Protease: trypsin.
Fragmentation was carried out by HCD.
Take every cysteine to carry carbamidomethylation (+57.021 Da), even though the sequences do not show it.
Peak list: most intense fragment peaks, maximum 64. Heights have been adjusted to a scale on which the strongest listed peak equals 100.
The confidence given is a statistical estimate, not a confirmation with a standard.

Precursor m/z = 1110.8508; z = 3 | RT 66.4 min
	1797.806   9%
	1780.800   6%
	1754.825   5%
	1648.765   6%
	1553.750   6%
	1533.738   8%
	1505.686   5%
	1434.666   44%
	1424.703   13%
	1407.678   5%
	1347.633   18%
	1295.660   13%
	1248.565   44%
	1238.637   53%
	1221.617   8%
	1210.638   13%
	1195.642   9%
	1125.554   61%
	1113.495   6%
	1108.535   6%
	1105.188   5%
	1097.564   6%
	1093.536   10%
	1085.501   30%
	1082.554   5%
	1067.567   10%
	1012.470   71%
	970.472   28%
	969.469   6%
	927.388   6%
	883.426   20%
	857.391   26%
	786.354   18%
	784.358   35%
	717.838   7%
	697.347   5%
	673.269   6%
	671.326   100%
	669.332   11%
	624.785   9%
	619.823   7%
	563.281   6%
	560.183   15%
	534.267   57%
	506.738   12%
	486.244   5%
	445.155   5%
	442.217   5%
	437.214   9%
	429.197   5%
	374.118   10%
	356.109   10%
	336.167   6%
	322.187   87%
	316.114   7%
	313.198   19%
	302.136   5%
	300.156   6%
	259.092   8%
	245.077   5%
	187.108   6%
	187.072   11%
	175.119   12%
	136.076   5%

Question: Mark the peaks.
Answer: y1 +R (175.12) | y2 +F (322.19) | y3 +D (437.21) | y4 +P (534.27) | y5 +H (671.33) | y5++ (336.17) | y6 +D (786.35) | y7 +A (857.39) | y7++ (429.20) | y8 +I (970.47) | y9 +D (1085.50) | y10 +Y (1248.57) | y10++ (624.79) | y11 +V (1347.63) | y12 +S (1434.67) | y12++ (717.84) | y13 +V (1533.74) | y14 +D (1648.77) | b2 +[Carbamyl]-LR (313.20) | b6 (669.33) | b7 +D (784.36) | b8 +V (883.43) | b8++ (442.22) | b9 +E (1012.47) | b9++ (506.74) | b10 +L (1125.55) | b10++ (563.28) | b11 +I (1238.64) | b11++ (619.82) | b12 +G (1295.66) | b13 +E (1424.70) | b14 +E (1553.75) | b16 +ED (1797.81) | b10-NH3 (1108.54) | b11-NH3 (1221.62) | b13-NH3 (1407.68) | b16-NH3 (1780.80) | a10 (1097.56) | a11 (1210.64) | internal GE (187.07) | internal VS (187.11) | internal ED (245.08) | internal EE (259.09) | internal IGE (300.16) | internal DVS (302.14) | internal GEE (316.11) | internal EED-H2O (356.11) | internal EED (374.12) | internal GEEE (445.16) | imm. Y (136.08)

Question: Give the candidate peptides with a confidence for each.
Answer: [Carbamyl]-LRPSGDDVELIGEEEDVSVYDIADHPDFR (prob. 0.99)

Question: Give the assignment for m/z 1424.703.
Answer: m/z 1424.703 is b13: the first 13 residues (LRPSGDDVELIGE), charge 1+.

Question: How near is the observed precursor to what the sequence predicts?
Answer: A theoretical m/z of 1110.8514 puts the error at -0.6 ppm.

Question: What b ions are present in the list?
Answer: b2, b6, b7, b8, b9, b10, b11, b12, b13, b14 and b16.

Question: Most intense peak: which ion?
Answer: The peak at m/z 671.326 is assigned to y5, which represents the last 5 residues (HPDFR), charge 1+.